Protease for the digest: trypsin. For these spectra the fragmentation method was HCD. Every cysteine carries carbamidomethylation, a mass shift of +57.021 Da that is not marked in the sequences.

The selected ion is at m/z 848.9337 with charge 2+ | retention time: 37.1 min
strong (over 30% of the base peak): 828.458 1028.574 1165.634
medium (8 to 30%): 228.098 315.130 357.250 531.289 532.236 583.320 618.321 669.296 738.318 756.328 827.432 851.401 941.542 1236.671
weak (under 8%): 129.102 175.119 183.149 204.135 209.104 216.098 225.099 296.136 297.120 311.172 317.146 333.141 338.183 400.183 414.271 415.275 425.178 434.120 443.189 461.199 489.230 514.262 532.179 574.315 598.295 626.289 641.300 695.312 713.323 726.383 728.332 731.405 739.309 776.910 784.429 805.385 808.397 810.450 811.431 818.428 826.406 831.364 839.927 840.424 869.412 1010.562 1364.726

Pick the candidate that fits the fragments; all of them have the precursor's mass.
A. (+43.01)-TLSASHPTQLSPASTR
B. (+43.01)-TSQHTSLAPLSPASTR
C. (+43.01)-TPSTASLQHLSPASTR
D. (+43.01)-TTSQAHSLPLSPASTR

(+43.01)-TTSQAHSLPLSPASTR, option D.

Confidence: firm, 99%
Labelled peaks: [(175.119, "y1"), (531.289, "y5"), (618.321, "y6"), (731.405, "y7"), (828.458, "y8"), (941.542, "y9"), (1028.574, "y10"), (1165.634, "y11"), (583.320, "y11(2+)"), (1236.671, "y12"), (1364.726, "y13"), (726.383, "y14(2+)"), (776.910, "y15(2+)"), (333.141, "b3"), (461.199, "b4"), (532.236, "b5"), (669.296, "b6"), (756.328, "b7"), (869.412, "b8"), (514.262, "y5-NH3"), (810.450, "y8-H2O"), (811.431, "y8-NH3"), (1010.562, "y10-H2O"), (574.315, "y11-H2O(2+)"), (228.098, "b2-H2O"), (315.130, "b3-H2O"), (443.189, "b4-H2O"), (738.318, "b7-H2O"), (851.401, "b8-H2O"), (641.300, "a6"), (728.332, "a7"), (839.927, "p-H2O(2+)"), (840.424, "p-NH3(2+)"), (209.104, "internal AH"), (216.098, "internal SQ"), (225.099, "internal HS"), (296.136, "internal AHS"), (317.146, "internal TSQ"), (338.183, "internal HSL")]